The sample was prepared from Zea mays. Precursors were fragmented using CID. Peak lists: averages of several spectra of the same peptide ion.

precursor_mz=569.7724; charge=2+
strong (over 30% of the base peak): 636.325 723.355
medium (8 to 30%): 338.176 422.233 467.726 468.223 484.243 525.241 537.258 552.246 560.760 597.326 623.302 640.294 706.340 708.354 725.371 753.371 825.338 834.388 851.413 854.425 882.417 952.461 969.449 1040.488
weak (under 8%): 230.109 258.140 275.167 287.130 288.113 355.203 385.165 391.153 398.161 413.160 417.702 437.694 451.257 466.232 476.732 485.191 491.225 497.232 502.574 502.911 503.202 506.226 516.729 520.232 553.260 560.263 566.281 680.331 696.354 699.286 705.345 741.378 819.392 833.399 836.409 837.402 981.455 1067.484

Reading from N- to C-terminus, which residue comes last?
Lysine, i.e. K.

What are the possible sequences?
ADTQSVDFQK, confident

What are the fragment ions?
230.11,TQ internal
258.14,y2-NH3
275.17,y2
288.11,b3
391.15,DFQ internal
398.16,b4-H2O
422.23,y3
467.73,y8-H2O 2+
468.22,y8-NH3 2+
476.73,y8 2+
485.19,b5-H2O
503.20,b5
520.23,y4-NH3
525.24,y9-H2O 2+
537.26,y4
560.76,parent-H2O 2+
636.33,y5
699.29,b7-H2O
705.35,y6-H2O
723.36,y6
833.40,y7-H2O
834.39,y7-NH3
851.41,y7
952.46,y8
1067.48,y9

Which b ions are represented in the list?
b3 and b5.

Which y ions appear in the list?
y2, y3, y4, y5, y6, y7, y8 and y9.